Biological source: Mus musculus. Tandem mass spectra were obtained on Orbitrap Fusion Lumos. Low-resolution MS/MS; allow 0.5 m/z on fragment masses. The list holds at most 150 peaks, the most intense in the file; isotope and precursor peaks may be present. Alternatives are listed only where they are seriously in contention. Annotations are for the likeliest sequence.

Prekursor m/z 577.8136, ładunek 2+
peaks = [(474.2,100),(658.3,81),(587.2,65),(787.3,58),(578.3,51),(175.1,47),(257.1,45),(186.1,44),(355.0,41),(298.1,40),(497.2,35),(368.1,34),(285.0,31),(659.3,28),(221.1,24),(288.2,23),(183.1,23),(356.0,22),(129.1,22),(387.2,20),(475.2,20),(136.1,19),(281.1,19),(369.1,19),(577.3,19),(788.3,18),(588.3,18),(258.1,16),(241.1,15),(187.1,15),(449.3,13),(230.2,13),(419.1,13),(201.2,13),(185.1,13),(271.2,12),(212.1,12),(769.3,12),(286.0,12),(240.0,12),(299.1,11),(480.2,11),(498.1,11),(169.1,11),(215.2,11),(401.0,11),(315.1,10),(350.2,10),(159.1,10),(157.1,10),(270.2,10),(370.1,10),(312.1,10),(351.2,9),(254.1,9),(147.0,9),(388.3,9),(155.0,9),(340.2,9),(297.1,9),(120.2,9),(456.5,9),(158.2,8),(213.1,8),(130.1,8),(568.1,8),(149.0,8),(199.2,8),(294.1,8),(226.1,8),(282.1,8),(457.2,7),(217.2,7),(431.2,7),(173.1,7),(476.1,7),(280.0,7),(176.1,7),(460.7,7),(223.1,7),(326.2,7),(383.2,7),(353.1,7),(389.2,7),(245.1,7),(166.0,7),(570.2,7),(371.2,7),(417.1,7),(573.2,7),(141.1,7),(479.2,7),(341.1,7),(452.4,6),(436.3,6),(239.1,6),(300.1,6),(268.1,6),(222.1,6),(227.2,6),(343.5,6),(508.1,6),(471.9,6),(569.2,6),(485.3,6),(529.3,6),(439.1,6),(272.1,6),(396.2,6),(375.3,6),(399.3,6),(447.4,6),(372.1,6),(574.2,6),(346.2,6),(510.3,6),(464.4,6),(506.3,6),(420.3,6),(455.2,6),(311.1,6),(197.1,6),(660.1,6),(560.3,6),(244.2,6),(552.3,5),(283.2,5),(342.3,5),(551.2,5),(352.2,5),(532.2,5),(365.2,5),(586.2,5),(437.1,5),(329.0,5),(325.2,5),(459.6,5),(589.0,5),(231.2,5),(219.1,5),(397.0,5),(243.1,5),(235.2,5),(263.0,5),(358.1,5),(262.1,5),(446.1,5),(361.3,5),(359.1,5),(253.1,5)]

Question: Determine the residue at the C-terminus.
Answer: Residue: arginine (R).

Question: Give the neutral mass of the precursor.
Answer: 1153.613 Da. Working: subtract the proton mass 1.00728 from the m/z, then multiply by 2.

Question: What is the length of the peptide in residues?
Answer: Number of residues: 11.

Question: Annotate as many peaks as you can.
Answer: y1 +R 175.1 | y2 +L 288.2 | y3 +V 387.2 | y4 +S 474.2 | y5 +L 587.2 | y6 +A 658.3 | y7 +E 787.3 | b2 +(-17.03)-QA 183.1 | b3 +G 240.0 | b4 +Q 368.1 | b5 +E 497.2 | b6 +A 568.1 | y1-H2O 157.1 | y2-H2O 270.2 | y2-NH3 271.2 | y4-NH3 457.2 | b2-NH3 166.0 | b3-NH3 223.1 | b4-H2O 350.2 | b6-NH3 551.2 | a2 155.0 | a3 212.1 | a4 340.2 | y4 iso1 475.2 | b5 iso1 498.1 | y5 iso1 588.3 | y6 iso1 659.3 | y7 iso1 788.3

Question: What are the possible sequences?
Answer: {"(-17.03)-QAGQEALSVLR": "99%"}

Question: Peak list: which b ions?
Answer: b2, b3, b4, b5 and b6.